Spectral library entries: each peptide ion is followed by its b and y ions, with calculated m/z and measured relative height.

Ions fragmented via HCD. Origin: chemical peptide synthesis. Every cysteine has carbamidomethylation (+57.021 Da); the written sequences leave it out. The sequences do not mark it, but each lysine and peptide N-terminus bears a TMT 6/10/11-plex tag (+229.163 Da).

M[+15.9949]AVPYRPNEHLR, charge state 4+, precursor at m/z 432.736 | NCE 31
mz:175.119 ab:500 y1
mz:213.135 ab:100 y3²⁺
mz:288.203 ab:300 y2
mz:377.206 ab:2000 b1
mz:394.544 ab:1100 y9³⁺
mz:425.262 ab:400 y3
mz:448.243 ab:3701 b2
mz:461.254 ab:200 y7²⁺
mz:542.786 ab:1000 y8²⁺
mz:547.311 ab:200 b3
mz:591.312 ab:10000 y9²⁺
mz:765.400 ab:700 y6

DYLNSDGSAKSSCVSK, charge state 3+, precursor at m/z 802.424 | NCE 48
mz:345.197 ab:10000 b1
mz:376.276 ab:1500 y1
mz:463.308 ab:1801 y2
mz:508.260 ab:3501 b2
mz:562.376 ab:400 y3
mz:621.345 ab:1300 b3
mz:722.407 ab:300 y4
mz:734.913 ab:200 y10²⁺
mz:735.387 ab:900 b4
mz:809.439 ab:400 y5
mz:822.419 ab:300 b5
mz:896.471 ab:500 y6
mz:937.446 ab:800 b6
mz:994.468 ab:300 b7
mz:1081.500 ab:300 b8
mz:1152.537 ab:100 b9

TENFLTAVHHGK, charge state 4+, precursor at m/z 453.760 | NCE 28
mz:285.682 ab:1000 y3²⁺
mz:326.861 ab:300 y7³⁺
mz:331.218 ab:300 b1
mz:354.211 ab:1899 y4²⁺
mz:364.556 ab:200 y8³⁺
mz:376.276 ab:700 y1
mz:403.745 ab:900 y5²⁺
mz:433.297 ab:1899 y2
mz:439.264 ab:2000 y6²⁺
mz:460.260 ab:1000 b2
mz:489.788 ab:10000 y7²⁺
mz:546.330 ab:2500 y8²⁺
mz:570.356 ab:1700 y3
mz:574.303 ab:4199 b3
mz:619.864 ab:200 y9²⁺
mz:707.415 ab:200 y4
mz:721.372 ab:2800 b4
mz:834.456 ab:100 b5